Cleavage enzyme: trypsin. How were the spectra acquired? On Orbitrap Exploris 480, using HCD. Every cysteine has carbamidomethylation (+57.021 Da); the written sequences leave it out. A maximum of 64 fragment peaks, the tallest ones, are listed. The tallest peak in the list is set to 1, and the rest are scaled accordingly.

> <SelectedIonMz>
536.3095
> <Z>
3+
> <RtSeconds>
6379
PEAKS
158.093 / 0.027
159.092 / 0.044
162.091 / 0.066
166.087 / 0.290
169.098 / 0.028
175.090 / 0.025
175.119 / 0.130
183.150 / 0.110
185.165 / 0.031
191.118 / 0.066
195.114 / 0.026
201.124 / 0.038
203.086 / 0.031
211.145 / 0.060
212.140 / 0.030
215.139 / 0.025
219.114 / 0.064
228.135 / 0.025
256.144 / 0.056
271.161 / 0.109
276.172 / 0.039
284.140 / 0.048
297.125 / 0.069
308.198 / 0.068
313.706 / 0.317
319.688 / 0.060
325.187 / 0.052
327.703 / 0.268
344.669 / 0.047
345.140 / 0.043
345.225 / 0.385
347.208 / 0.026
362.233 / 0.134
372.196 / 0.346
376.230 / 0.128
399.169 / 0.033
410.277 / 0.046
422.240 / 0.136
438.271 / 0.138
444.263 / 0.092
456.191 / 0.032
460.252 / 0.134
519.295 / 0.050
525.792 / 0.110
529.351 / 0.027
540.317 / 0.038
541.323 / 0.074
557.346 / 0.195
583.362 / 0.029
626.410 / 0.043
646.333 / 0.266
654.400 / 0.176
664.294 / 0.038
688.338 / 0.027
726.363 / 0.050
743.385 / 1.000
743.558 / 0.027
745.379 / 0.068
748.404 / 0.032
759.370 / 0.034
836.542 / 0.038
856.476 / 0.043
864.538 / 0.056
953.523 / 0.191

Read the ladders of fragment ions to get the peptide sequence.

The uncharged mass of the precursor at m/z 536.3095 (3+) is 1605.907 Da.

With water plus a proton (19.018) as the starting point, the y ladder from the C-terminus reads:
y1 175.119: +156.101 = R
y3 345.225: +170.106 = a gap that could be A + V, or G + L/I
y4 460.252: +115.027 = D
y5 646.333: +186.081 = W
y6 743.385: +97.052 = P
y7 856.476: +113.091 = L/I
y8 953.523: +97.047 = P
From the end of the y ladder to the whole peptide (MH+): 653.39 = a gap that this step does not resolve

b ions read from the N-terminal end; the starting point is a proton (1.007):
b2 276.172: +275.165 = a gap that could be F + K
b3 347.208: +71.036 = A
b4 444.263: +97.055 = P
b5 557.346: +113.083 = L/I
b6 654.400: +97.054 = P
b8 864.538: +210.138 = a gap that could be L/I + P

That gives [275.165]APLPPLPWD[170.106]R; these steps do not settle the rest. Any L could be I.

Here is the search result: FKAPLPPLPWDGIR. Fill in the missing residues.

- FK: calculated 275.163, observed 275.165
- GI: calculated 170.106, observed 170.106
The peptide's calculated mass is 1605.903 Da.

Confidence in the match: 99%
Peak assignments:
mz,ion
175.12,y1
345.23,y3
460.25,y4
646.33,y5
743.39,y6
372.20,y6^2+
856.48,y7
953.52,y8
525.79,y9^2+
276.17,b2
347.21,b3
444.26,b4
557.35,b5
654.40,b6
327.70,b6^2+
376.23,b7^2+
864.54,b8
158.09,y1-NH3
726.36,y6-NH3
540.32,b5-NH3
529.35,a5
836.54,a8
169.10,AP internal
183.15,PL-CO internal
195.11,PP internal
211.15,PL internal
256.14,PW-CO internal
284.14,PW internal
308.20,PLP internal
399.17,PWD internal
410.28,KAPL internal
456.19,PWDG internal
159.09,Imm-W